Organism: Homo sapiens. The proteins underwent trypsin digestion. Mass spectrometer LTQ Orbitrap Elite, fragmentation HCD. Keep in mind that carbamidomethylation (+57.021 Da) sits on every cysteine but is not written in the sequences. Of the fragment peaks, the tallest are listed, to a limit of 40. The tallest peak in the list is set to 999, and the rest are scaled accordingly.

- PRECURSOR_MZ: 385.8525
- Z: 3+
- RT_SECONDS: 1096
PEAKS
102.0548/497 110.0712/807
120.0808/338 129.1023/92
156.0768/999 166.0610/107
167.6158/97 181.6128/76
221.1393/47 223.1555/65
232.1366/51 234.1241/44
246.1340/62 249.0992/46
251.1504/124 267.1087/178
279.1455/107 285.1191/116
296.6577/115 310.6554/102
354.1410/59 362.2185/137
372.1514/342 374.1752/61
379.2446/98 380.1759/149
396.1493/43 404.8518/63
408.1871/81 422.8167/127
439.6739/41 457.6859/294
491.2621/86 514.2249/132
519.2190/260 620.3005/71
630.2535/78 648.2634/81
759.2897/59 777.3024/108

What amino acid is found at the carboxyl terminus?
Histidine [H].

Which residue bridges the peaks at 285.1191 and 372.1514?
They sit 87.0323 apart, and that matches serine (S) (residue mass 87.0320).

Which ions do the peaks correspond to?
y1 +H: 156.0768
y2 +E: 285.1191
y3 +S: 372.1514
y4 +F: 519.2190
y5 +E: 648.2634
y6 +E: 777.3024
y7 2+ +H: 457.6859
y8 2+ +I: 514.2249
b3 +KIH: 379.2446
y2-H2O: 267.1087
y3-H2O: 354.1410
y5-H2O: 630.2535
y6-H2O: 759.2897
b3-NH3: 362.2185
b3-NH3 2+: 181.6128
b4-NH3: 491.2621
b4-NH3 2+: 246.1340
b5-NH3: 620.3005
b5-NH3 2+: 310.6554
precursor-NH3 3+: 380.1759
internal IH-CO: 223.1555
internal IH: 251.1504
internal HEE: 396.1493
imm(E): 102.0548
imm(H): 110.0712
imm(F): 120.0808

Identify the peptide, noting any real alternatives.
- KIHEEFSEH (very high)

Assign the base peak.
The signal at m/z 156.0768 corresponds to y1, namely the last residue (H), charge 1+.

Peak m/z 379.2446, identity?
Peak m/z 379.2446 -> b3: the first 3 residues (KIH), charge 1+.

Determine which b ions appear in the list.
b3.

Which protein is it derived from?
Exosome complex exonuclease RRP44 (DIS3, Q9Y2L1), residues 677 to 685.